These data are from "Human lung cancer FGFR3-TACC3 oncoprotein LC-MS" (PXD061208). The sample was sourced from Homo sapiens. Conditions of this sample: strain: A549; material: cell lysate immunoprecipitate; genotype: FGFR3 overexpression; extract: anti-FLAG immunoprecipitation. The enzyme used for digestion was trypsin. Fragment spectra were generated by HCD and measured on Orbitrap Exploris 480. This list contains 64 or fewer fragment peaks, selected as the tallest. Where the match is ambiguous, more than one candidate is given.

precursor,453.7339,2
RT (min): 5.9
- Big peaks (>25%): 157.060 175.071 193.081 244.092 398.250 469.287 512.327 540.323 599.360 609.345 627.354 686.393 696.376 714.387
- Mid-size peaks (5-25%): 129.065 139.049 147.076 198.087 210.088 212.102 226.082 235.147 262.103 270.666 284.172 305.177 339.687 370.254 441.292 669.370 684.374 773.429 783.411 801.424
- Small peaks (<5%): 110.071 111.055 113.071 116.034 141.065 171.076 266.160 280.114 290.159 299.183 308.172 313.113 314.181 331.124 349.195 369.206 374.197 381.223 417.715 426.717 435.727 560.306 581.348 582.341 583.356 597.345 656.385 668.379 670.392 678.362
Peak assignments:
- 193.081: y2
- 280.114: y3
- 299.183: b3
- 398.250: b4
- 469.287: b5
- 235.147: b5^2
- 540.323: b6
- 270.666: b6^2
- 627.354: b7
- 314.181: b7^2
- 714.387: b8
- 801.424: b9
- 175.071: y2-H2O
- 262.103: y3-H2O
- 381.223: b4-NH3
- 609.345: b7-H2O
- 305.177: b7-H2O^2
- 696.376: b8-H2O
- 783.411: b9-H2O
- 370.254: a4
- 441.292: a5
- 512.327: a6
- 599.360: a7
- 686.393: a8
- 773.429: a9
Peptide: RAAVAASSSS 0.99
Formula: C35H63N13O15 | Share of listed intensity explained: 73% | Protein match: Large ribosomal subunit protein eL37 (RPL37, P61927) | Precursor neutral mass: 905.453 Da | Order taken from the database: R1-A3